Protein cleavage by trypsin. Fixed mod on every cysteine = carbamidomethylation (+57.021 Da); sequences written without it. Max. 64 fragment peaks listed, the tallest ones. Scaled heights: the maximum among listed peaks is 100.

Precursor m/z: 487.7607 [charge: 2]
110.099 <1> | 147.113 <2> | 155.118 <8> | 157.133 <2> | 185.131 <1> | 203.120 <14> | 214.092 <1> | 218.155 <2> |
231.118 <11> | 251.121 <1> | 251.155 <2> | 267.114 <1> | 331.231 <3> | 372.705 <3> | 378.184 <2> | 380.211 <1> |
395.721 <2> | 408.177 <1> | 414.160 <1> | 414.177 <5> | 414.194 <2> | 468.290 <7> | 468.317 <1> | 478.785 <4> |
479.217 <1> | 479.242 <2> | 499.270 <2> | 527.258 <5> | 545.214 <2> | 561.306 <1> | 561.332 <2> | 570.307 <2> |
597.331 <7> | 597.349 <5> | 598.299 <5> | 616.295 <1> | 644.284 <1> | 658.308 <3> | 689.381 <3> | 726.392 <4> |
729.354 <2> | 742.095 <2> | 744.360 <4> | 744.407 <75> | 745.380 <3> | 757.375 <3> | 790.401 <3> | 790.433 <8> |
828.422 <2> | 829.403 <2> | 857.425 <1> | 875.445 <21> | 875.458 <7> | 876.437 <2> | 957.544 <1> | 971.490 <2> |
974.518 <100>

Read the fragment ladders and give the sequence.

The precursor, m/z 487.7607 with charge state 2+, has neutral mass 973.507 Da.

y ladder from the C-terminus, baseline water + proton = 19.018:
y1 147.113: +128.095 = K
y3 331.231: +184.118 = perhaps A + L/I (order unknown)
y4 468.290: +137.059 = H
y5 597.331: +129.041 = E
y6 744.407: +147.076 = F
y7 875.445: +131.038 = M
Step from the last y ion to MH+: 99.07 = V

Starting from a proton (1.007), the b series reads from the N-terminus:
b2 231.118: +230.111 = perhaps M + V (order unknown)
b3 378.184: +147.066 = F
b5 644.284: +266.100 = perhaps E + H (order unknown)
b6 757.375: +113.091 = L/I
b7 828.422: +71.047 = A
What is left from the last b ion to MH+ less water: 128.08 = K

Matched peptide: VMFEHLAK. Calculated mass: 973.506 Da. The masses do not tell L from I, so that choice is not read from the ladders.

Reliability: 99%
Marked peaks: 147.113 y1; 331.231 y3; 468.290 y4; 597.331 y5; 744.407 y6; 372.705 y6^2; 875.445 y7; 231.118 b2; 378.184 b3; 644.284 b5; 757.375 b6; 828.422 b7; 726.392 y6-H2O; 857.425 y7-H2O; 203.120 a2; 616.295 a5; 479.242 prec-NH3^2; 974.518 prec; 414.177 int FEH; 527.258 int FEHL; 545.214 int MFEH